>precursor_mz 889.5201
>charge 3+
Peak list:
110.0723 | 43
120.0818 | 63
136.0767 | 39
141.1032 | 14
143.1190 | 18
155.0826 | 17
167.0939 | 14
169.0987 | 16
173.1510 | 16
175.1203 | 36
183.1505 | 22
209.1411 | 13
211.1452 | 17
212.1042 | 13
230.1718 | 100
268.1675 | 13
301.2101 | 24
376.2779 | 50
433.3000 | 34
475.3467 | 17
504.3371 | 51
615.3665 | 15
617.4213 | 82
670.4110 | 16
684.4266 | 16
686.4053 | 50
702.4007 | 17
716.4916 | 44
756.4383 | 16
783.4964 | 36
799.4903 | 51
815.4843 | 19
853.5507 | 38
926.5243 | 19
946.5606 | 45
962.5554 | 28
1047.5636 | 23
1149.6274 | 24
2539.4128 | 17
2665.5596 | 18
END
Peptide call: (tmt)-AINSAIFPGIQGGPLM(ox)HVIAGK(tmt) as its M+1 isotope
Est. probability: 90%
Next best: n/a
PTMs: a TMT 6/10/11-plex tag on the N-terminus, oxidation on M16 and a TMT 6/10/11-plex tag on K22
Share of listed intensity explained: 64%
Measured neutral mass: 2665.538 Da (M+1 peak)
Stretches of unproven order: I2-S4, P8-M16
Explained peaks:
- y1 +K(tmt), 376.2779
- y2 +G, 433.3000
- y3 +A, 504.3371
- y4 +I, 617.4213
- y5 +V, 716.4916
- y6 +H, 853.5507
- b1 +(tmt)-A, 301.2101
- b4 +INS, 615.3665
- b5 +A, 686.4053
- b6 +I, 799.4903
- b7 +F, 946.5606
- internal PG, 155.0826
- internal PL-CO, 183.1505
- internal PL, 211.1452
- internal GGP, 212.1042
- internal PGI, 268.1675
- Imm-H, 110.0723
- Imm-F, 120.0818
- tag ion, 230.1718

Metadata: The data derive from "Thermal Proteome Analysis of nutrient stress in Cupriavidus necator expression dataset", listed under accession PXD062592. The sample analysed here came from Cupriavidus necator H16. Experimental condition: strain: H16; material: cells. For digestion, trypsin was used. The mass spectrometer was Q Exactive. Fragments with a clear isotope pattern were recalculated as singly charged ions.